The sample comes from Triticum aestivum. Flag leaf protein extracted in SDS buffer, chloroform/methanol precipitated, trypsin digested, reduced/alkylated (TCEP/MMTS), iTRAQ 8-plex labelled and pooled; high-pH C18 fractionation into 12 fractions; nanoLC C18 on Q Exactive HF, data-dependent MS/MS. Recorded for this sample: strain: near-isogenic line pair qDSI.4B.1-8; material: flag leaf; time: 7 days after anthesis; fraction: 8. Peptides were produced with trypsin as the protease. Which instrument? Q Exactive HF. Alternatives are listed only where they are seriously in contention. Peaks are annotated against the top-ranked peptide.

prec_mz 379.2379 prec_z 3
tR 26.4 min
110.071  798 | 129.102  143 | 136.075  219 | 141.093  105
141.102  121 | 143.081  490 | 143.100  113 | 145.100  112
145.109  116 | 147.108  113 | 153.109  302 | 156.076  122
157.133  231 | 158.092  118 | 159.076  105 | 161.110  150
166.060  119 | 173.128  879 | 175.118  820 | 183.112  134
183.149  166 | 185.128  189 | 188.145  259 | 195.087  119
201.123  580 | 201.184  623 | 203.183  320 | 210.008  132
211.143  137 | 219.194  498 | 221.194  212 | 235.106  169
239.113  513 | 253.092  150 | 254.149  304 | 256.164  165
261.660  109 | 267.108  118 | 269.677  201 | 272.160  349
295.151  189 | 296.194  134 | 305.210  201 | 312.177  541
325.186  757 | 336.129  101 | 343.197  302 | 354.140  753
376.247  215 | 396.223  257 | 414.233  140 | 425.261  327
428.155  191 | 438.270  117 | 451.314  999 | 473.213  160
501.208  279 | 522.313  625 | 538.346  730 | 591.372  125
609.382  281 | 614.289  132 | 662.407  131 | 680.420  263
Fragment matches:
451.314  y1 +K[+304.2054]
538.346  y2 +S
269.677  y2^2
609.382  y3 +A
680.420  y4 +A
143.081  b2 +AA
256.164  b3 +I
343.197  b4 +S
591.372  y3-18
662.407  y4-18
325.186  b4-18
438.270  b5-18
254.149  int. AIS-18
272.160  int. AIS
305.210  whole tag
Candidate sequences:
  AAISIAASK[+304.2054]	very high
Calculated mass: 1134.6915 Da
Mass error: +0.3 ppm
Matched intensity: 29%
Bonds covered: 7 of 8
Observed mass: 1134.692 Da